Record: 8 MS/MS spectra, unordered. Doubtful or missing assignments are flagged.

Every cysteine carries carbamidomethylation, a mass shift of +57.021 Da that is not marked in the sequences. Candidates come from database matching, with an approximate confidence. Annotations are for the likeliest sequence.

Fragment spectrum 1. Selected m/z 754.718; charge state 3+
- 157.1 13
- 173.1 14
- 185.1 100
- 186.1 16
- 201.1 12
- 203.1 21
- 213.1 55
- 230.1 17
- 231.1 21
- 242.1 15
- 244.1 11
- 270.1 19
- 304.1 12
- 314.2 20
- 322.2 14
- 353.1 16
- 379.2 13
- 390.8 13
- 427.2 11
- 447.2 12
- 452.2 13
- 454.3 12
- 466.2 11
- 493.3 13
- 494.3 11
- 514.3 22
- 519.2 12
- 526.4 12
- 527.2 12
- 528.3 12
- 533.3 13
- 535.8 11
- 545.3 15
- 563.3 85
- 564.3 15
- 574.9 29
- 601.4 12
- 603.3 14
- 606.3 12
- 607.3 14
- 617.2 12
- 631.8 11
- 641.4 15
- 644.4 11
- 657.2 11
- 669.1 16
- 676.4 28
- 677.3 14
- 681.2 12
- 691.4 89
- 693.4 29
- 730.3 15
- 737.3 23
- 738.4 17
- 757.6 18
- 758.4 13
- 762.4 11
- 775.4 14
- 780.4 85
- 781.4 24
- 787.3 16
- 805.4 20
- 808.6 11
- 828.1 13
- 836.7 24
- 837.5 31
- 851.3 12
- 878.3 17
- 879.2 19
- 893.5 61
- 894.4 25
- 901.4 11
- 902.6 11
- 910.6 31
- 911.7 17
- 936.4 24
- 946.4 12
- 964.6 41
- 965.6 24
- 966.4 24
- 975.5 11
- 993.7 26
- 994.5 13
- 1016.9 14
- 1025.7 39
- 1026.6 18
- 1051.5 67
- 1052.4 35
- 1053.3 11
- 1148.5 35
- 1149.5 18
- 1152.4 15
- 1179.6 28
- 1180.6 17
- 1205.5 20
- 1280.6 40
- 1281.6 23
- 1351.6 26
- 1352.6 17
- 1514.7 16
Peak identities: y3+ +PTK(+8) 353.1, y4+ +R(+10) 519.2, y5+ +S 606.3, y6+ +S 693.4, y7+ +S 780.4, y7++ 390.8, y8+ +L 893.5, y9+ +A 964.6, y10+ +S 1051.5, y10++ 526.4, y11+ +Q 1179.6, y12+ +T 1280.6, y14+ +YA 1514.7, y15++ +T 808.6, y17++ +M(ox)G 910.6, y19++ +TE 1025.7, b2+ +LV 213.1, b3+ +T 314.2, y7-H2O+ 762.4, b7-H2O+ 730.3, a2+ 185.1, y13+ or b13-H2O+ 1351.6, y7+ M+1 781.4, y8+ M+1 894.4, y9+ M+1 965.6, y10+ M+1 1052.4, y11+ M+1 1180.6, y12+ M+1 1281.6
Match: LVTEM(ox)GTYATQSALSSSR(+10)PTK(+8) (0.99)
Formula: C82[13C]12H158N20[15N]6O35S | Bonds covered: 15 of 20 | Stretches of unproven order: L1-V2, M5-G6, Y8-A9, P19-K21

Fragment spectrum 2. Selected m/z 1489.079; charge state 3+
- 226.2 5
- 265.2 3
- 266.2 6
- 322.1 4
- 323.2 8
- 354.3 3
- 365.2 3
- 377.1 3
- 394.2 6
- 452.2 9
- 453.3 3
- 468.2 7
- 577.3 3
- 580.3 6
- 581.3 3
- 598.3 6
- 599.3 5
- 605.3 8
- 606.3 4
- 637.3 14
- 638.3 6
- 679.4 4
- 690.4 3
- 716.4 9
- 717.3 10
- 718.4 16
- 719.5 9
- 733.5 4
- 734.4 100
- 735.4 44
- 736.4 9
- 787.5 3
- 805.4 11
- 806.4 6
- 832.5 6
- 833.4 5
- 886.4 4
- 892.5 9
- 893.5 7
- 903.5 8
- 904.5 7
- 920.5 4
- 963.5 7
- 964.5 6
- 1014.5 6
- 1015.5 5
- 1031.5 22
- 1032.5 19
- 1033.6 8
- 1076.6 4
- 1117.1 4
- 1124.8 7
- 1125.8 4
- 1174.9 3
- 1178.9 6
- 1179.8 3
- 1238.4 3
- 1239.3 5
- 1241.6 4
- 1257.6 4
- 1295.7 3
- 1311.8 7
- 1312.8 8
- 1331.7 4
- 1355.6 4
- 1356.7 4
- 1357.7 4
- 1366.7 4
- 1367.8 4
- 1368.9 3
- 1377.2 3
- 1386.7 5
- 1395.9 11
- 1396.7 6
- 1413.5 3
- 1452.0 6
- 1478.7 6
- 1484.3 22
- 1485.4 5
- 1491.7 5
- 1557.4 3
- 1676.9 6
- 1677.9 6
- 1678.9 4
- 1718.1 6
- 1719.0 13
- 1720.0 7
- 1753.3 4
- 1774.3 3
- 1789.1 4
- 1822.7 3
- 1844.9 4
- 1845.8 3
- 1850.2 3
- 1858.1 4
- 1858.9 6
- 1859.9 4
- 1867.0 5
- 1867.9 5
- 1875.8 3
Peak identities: none made
Match: not identified

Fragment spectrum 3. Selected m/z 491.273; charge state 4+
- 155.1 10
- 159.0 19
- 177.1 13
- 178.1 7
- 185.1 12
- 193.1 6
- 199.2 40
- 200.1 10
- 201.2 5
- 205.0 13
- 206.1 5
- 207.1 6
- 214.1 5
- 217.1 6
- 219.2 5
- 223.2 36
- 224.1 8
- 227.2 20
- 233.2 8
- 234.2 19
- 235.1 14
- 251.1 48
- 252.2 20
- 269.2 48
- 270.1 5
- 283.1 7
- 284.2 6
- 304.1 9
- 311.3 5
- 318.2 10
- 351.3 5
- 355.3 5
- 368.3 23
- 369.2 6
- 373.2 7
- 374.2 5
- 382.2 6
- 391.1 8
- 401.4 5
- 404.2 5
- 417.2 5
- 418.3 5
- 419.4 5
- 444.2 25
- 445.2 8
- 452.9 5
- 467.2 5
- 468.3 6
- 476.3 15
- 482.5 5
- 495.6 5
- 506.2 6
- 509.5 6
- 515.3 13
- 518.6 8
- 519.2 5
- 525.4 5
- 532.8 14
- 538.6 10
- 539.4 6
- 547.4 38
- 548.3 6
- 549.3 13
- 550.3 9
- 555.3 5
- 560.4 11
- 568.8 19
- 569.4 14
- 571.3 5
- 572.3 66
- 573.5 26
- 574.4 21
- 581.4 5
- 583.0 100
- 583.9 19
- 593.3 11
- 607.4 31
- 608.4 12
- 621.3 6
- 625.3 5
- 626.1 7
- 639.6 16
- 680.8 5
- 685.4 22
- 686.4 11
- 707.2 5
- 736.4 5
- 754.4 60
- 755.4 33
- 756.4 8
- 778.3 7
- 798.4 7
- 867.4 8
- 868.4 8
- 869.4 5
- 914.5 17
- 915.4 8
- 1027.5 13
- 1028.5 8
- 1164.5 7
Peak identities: y1+ +K(+8) 155.1, y2+ +N 269.2, y3+ +V 368.3, y4+ +F 515.3, y5+ +G 572.3, y6+ +L 685.4, b2+ +HL 251.1, b5+ +K(+8)PH 621.3, b6++ +W 404.2, b9++ +NDG 547.4, b10+ +A 1164.5, b10++ 583.0, b11++ +I 639.6, y11-H2O++ 569.4, b2-H2O+ 233.2, a2+ 223.2, Imm-W 159.0, y5+ M+1 573.5, y6+ M+1 686.4
Match: HLK(+8)PHWNDGAILGFVNK(+8) (0.99)
Formula: C79[13C]12H136N22[15N]4O22 | Bonds covered: 11 of 16 | Stretches of unproven order: H1-L2, K3-H5, N7-G9

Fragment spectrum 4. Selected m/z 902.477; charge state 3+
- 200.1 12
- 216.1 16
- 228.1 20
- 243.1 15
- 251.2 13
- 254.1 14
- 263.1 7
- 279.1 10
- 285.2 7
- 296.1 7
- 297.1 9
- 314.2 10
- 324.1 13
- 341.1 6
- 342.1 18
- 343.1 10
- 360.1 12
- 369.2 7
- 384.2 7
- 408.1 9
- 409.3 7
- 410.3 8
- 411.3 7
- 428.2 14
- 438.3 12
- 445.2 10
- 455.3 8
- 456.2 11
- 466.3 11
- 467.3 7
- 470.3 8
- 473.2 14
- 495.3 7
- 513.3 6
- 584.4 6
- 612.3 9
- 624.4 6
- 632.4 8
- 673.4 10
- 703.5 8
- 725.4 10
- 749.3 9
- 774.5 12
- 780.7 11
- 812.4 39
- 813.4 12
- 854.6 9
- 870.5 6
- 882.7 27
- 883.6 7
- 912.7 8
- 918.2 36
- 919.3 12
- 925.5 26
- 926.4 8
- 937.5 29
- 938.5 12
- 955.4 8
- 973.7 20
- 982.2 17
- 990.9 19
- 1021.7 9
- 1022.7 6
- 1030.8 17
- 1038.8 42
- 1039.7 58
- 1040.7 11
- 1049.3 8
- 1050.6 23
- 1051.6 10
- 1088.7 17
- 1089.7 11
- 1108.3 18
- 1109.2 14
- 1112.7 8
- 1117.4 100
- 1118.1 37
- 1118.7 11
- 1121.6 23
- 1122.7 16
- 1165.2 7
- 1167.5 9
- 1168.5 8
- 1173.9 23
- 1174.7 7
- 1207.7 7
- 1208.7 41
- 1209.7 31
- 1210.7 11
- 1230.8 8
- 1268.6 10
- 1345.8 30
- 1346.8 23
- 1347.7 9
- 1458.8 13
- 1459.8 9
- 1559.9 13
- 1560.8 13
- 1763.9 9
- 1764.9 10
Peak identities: y2+ +VK(+8) 254.1, y3+ +D 369.2, y4+ +P 466.3, y5+ +R(+10) 632.4, y6+ +A 703.5, y7+ +A 774.5, y8+ +Y 937.5, y9+ +I 1050.6, y10+ +A 1121.6, y11+ +S 1208.7, y12+ +H 1345.8, y12++ 673.4, y13+ +L 1458.8, y14+ +T 1559.9, y14++ 780.7, y16+ +GF 1763.9, y16++ 882.7, y17++ +A 918.2, y18++ +Q 982.2, y19++ +N 1038.8, y20++ +V 1088.7, y21++ +G 1117.4, y22++ +L 1173.9, y23++ +N 1230.8, b4+ 360.1, b5+ +L 473.2, b13++ 624.4, b15++ +LH 749.3, y21-H2O++ 1108.3, b3-H2O+ 228.1, b4-H2O+ 342.1, b5-H2O+ 455.3, b5-NH3+ 456.2, b6-NH3+ 513.3, b7-NH3+ 612.3, b8-H2O+ 725.4, b10-NH3+ 925.5, a5+ 445.2, b10-NH3+ M+1 926.4, y8+ M+1 938.5, y9+ M+1 1051.6, y10+ M+1 1122.7, y11+ M+1 1209.7, y12+ M+1 1346.8, y13+ M+1 1459.8, y14+ M+1 1560.8, y16+ M+1 1764.9
Match: GSTNLGVNQAGFTLHSAIYAAR(+10)PDVK(+8) (0.99)
Formula: C106[13C]12H187N29[15N]6O37 | Bonds covered: 21 of 25 | Stretches of unproven order: G1-T3, G11-F12, V25-K26

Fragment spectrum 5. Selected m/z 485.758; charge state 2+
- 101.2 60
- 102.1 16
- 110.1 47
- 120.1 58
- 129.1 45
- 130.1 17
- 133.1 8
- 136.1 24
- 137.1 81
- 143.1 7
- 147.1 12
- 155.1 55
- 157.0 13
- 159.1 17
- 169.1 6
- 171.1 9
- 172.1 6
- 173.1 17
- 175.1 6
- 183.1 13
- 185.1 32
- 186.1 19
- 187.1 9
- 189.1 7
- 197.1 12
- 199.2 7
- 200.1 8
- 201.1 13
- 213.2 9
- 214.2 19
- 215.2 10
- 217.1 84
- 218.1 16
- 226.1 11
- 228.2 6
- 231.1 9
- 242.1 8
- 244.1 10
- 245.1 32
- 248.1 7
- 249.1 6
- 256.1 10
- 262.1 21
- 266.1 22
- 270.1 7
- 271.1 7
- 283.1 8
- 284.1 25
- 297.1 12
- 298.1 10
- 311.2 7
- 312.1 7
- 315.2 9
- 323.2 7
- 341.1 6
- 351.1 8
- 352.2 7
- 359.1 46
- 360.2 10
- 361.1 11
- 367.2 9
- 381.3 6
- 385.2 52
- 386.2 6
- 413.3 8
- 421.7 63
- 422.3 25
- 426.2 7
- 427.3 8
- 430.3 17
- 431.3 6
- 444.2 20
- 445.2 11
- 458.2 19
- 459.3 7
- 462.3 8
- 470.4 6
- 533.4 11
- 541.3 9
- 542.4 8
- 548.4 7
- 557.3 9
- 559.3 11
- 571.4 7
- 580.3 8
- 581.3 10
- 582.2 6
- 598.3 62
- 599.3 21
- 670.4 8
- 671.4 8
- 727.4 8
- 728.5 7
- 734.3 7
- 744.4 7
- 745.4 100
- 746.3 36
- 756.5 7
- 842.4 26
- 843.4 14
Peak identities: y1+ +K(+8) 155.1, y2+ +E 284.1, y3+ +T 385.2, y5+ +NV 598.3, y6+ +F 745.4, y7+ +P 842.4, y7++ 421.7, b2+ +GA 129.1, b3+ +P 226.1, y1-H2O+ 137.1, y2-H2O+ 266.1, y3-H2O+ 367.2, y5-H2O+ 580.3, y5-NH3+ 581.3, y6-H2O+ 727.4, a2+ 101.2, Imm-F 120.1, y3+ M+1 386.2, y5+ M+1 599.3, y6+ M+1 746.3, y7+ M+1 843.4
Match: GAPFNVTEK(+8) (0.99)
Formula: C37[13C]6H67N9[15N]2O14 | Bonds covered: 6 of 8 | Stretches of unproven order: G1-A2, N5-V6

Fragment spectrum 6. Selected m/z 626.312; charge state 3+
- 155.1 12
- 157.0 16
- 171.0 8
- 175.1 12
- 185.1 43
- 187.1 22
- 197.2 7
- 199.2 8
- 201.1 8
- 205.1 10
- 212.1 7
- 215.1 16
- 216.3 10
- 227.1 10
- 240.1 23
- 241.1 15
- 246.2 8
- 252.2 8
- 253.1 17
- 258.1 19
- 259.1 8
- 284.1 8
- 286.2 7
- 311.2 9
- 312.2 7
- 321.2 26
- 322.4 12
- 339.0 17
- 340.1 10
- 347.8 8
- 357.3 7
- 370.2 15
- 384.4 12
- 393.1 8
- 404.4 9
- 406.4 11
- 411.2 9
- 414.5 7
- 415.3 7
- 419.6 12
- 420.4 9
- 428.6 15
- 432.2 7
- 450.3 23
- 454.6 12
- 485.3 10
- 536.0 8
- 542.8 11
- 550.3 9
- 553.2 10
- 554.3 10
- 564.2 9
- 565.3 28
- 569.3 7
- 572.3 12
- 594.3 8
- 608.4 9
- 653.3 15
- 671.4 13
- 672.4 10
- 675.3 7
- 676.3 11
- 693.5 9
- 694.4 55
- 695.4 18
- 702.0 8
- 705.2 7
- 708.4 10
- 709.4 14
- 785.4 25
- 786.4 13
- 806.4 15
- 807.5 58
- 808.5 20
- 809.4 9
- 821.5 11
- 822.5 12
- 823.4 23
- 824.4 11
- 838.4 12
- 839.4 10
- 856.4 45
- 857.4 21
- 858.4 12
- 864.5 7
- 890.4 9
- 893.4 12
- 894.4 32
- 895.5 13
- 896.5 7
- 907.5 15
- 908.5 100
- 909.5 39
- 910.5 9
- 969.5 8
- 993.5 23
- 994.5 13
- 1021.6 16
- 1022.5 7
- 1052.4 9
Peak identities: y1+ +R(+10) 185.1, y2+ +K(+8) 321.2, y3+ +E 450.3, y4+ +D 565.3, y5+ +E 694.4, y6+ +L 807.5, y6++ 404.4, y7+ +T 908.5, y8+ +L 1021.6, b3+ +TMH 370.2, b5+ +DS 572.3, b6+ +V 671.4, b7+ +N 785.4, b7++ 393.1, b8+ +A 856.4, b8++ 428.6, b9+ +L 969.5, b10++ +T 536.0, y3-H2O+ 432.2, y7-H2O+ 890.4, b2-H2O+ 215.1, a2+ 205.1, b4+ or b9++ 485.3, y11++ or b6-H2O+ 653.3, y5+ M+1 695.4, b7+ M+1 786.4, y6+ M+1 808.5, b8+ M+1 857.4, y7+ M+1 909.5, y8+ M+1 1022.5
Match: TMHDSVNALTLEDEK(+8)R(+10) (0.99)
Formula: C64[13C]12H127N17[15N]6O29S | Bonds covered: 12 of 15 | Stretches of unproven order: T1-H3, D4-S5

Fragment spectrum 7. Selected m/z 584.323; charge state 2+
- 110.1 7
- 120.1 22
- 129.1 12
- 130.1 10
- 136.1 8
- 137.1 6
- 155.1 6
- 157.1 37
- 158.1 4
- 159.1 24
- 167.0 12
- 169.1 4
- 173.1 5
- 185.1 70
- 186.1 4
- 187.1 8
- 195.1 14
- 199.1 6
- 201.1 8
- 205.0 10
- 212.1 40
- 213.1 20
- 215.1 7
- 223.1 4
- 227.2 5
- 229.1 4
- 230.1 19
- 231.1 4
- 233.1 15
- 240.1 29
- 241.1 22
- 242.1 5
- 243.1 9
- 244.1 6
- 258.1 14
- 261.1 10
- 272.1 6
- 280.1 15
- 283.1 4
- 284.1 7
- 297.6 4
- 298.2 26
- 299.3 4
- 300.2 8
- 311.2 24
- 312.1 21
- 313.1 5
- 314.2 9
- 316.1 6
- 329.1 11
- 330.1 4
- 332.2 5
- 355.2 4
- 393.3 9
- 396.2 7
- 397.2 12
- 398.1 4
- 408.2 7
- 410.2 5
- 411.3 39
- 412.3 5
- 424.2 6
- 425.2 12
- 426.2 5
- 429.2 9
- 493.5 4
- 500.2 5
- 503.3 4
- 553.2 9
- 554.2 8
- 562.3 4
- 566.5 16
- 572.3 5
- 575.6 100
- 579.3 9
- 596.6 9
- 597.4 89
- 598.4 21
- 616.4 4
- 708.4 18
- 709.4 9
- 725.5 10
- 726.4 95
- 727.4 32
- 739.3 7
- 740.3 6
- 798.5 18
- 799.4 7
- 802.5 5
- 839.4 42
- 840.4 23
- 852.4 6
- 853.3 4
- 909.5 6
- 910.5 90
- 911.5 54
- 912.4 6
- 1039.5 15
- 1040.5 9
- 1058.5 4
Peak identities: y1+ +R(+10) 185.1, y2+ +I 298.2, y3+ +L 411.3, y4+ +W 597.4, y5+ +E 726.4, y6+ +L 839.4, y7+ +A 910.5, y8+ +E 1039.5, b2+ +QE 258.1, b3+ +A 329.1, y1-H2O+ 167.0, y2-H2O+ 280.1, y3-H2O+ 393.3, y4-H2O+ 579.3, y5-H2O+ 708.4, b2-H2O+ 240.1, b3-H2O+ 311.2, b4-H2O+ 424.2, b4-NH3+ 425.2, b5-H2O+ 553.2, b6-H2O+ 739.3, b7-H2O+ 852.4, a2+ 230.1, precursor-H2O++ 575.6, Imm-W 159.1, y3+ M+1 412.3, y4+ M+1 598.4, y5+ M+1 727.4, y6+ M+1 840.4, y7+ M+1 911.5, y8+ M+1 1040.5
Match: QEALEWLIR(+10) (0.99)
Formula: C47[13C]6H84N10[15N]4O15 | Bonds covered: 8 of 8 | Stretches of unproven order: none

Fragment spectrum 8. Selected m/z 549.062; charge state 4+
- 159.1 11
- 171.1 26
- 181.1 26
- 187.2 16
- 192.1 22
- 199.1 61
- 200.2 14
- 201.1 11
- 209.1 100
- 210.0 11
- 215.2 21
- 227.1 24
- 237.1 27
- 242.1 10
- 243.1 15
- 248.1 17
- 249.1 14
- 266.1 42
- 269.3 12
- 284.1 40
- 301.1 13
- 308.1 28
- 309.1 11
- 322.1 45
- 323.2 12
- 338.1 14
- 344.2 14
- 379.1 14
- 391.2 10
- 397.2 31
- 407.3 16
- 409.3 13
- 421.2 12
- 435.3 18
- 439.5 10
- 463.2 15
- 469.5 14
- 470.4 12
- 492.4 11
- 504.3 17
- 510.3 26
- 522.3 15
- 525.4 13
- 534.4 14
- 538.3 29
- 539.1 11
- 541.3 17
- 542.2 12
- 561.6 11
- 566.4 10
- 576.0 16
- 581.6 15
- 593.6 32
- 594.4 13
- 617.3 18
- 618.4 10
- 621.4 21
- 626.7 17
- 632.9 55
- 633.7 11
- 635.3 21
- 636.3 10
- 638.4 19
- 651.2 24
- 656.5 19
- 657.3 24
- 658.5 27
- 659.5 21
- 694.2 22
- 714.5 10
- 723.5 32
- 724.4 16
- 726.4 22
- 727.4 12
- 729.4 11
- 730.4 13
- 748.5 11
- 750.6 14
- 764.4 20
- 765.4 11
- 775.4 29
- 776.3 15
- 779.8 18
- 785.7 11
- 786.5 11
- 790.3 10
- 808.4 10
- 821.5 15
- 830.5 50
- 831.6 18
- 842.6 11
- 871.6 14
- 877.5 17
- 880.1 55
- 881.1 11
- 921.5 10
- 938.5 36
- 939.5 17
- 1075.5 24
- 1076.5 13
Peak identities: y2+ +EK(+8) 284.1, y3+ +L 397.2, y4+ +L 510.3, y5+ +Q 638.4, y6+ +H 775.4, y7+ +Y 938.5, y8+ +H 1075.5, y11++ +ELQ 723.5, y12++ +L 779.8, y13++ +T 830.5, y14++ +V 880.1, y15+++ +H 632.9, b2+ +LL 227.1, b4+ +AH 435.3, b5+ +V 534.4, b6+ +T 635.3, b7+ +L 748.5, b8+ +E 877.5, b14++ 842.6, y2-H2O+ 266.1, y5-NH3+ 621.4, y7-NH3+ 921.5, b2-H2O+ 209.1, b6-H2O+ 617.3, a2+ 199.1, b6+ M+1 636.3, y6+ M+1 776.3, y7+ M+1 939.5, y8+ M+1 1076.5
Match: LLAHVTLELQHYHQLLEK(+8) (0.99)
Formula: C95[13C]6H161N25[15N]2O27 | Bonds covered: 14 of 17 | Stretches of unproven order: L9-Q10, E17-K18

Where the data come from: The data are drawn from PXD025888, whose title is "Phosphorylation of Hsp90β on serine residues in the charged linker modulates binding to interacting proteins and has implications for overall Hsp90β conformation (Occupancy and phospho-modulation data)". Organism(s): Homo sapiens. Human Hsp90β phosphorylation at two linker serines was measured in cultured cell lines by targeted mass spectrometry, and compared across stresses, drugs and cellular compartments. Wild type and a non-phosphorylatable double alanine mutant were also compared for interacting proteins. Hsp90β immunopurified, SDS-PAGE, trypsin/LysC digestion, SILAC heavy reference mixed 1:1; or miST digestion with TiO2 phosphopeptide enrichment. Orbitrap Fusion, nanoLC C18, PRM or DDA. Mass spectrometer: Orbitrap Fusion. Fragment m/z values are accurate only to about 0.5.